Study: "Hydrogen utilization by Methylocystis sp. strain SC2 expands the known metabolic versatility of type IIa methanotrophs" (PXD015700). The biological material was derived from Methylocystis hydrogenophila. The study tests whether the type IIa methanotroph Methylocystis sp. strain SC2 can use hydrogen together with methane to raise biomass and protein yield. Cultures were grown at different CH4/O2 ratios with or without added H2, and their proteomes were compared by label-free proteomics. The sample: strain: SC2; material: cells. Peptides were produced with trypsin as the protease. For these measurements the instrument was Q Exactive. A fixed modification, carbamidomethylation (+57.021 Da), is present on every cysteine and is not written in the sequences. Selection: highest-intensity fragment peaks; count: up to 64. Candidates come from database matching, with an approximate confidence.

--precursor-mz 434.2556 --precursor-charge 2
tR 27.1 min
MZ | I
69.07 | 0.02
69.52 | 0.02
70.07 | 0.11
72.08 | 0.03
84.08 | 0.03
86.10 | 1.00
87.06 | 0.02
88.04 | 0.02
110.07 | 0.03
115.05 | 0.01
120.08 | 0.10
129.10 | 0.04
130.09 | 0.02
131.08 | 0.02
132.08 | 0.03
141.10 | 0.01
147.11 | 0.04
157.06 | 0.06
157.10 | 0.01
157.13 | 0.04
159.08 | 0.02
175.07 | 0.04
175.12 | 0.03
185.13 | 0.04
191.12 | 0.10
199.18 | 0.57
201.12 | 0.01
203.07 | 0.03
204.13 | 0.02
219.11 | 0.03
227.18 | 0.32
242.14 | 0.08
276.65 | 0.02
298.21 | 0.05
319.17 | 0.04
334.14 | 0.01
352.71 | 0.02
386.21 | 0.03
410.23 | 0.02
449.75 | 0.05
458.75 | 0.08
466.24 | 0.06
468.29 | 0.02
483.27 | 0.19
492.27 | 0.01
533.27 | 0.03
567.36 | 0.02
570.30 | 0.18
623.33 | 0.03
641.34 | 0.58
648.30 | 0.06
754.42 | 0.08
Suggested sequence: ILASPPNR - 0.99
Molecular formula: C38H66N12O11
Monoisotopic mass: 866.4974 Da
Explained intensity: 77%
Cleavages seen: 6 of 7
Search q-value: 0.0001
Measured neutral mass: 866.497 Da
Order not fixed by the main ion series: P6-N7
Explained peaks: 175.12 [y1]; 386.21 [y3]; 483.27 [y4]; 242.14 [y4^2]; 570.30 [y5]; 641.34 [y6]; 754.42 [y7]; 227.18 [b2]; 298.21 [b3]; 466.24 [y4-NH3]; 276.65 [y5-H2O^2]; 623.33 [y6-H2O]; 199.18 [a2]; 131.08 [internal AS-CO]; 157.13 [internal LA-CO]; 159.08 [internal AS]; 185.13 [internal LA]; 70.07 [Imm-P]; 86.10 [Imm-L/I]; 87.06 [Imm-N]